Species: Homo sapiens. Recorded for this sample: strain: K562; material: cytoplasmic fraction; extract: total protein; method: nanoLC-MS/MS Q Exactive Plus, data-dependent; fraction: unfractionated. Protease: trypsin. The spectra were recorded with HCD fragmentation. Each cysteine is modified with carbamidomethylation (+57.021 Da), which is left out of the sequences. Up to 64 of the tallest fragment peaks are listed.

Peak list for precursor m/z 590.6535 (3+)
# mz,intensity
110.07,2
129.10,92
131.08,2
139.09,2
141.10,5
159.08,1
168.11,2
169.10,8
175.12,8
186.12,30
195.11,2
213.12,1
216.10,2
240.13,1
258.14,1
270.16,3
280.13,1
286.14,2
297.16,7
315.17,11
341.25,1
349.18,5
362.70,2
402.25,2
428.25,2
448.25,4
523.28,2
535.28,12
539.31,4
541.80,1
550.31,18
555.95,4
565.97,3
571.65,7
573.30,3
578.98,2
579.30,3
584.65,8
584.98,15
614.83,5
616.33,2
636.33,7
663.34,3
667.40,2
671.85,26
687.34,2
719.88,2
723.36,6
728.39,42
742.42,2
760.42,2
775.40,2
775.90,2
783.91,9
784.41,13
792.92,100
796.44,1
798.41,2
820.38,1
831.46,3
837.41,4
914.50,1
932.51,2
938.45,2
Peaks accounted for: 175.12 = y1 +R; 402.25 = y3 +NI; 539.31 = y4 +H; 270.16 = y4++; 667.40 = y5 +K; 796.44 = y6 +E; 550.31 = y8++ +FR; 614.83 = y9++ +E; 671.85 = y10++ +N; 728.39 = y11++ +L; 792.92 = y12++ +E; 571.65 = y13+++ +K; 186.12 = b2 +GK; 315.17 = b3 +E; 428.25 = b4 +L; 616.33 = b10++; 798.41 = b13++ +HNI; 541.80 = y8-NH3++; 663.34 = y10-NH3++; 719.88 = y11-NH3++; 783.91 = y12-H2O++; 784.41 = y12-NH3++; 168.11 = b2-H2O; 169.10 = b2-NH3; 297.16 = b3-H2O; 584.65 = prec-H2O+++; 584.98 = prec-NH3+++; 240.13 = int. KE-H2O; 258.14 = int. KE; 110.07 = immonium H
Peptide call: GKELNEFREKHNIR
Confidence: 99%
Elemental formula: C76H124N26O23
Matched intensity: 64%
Bonds covered: 11 of 13
Organism: Homo sapiens
Neutral mass: 1768.939 Da
Stretches of unproven order: F7-R8, N12-I13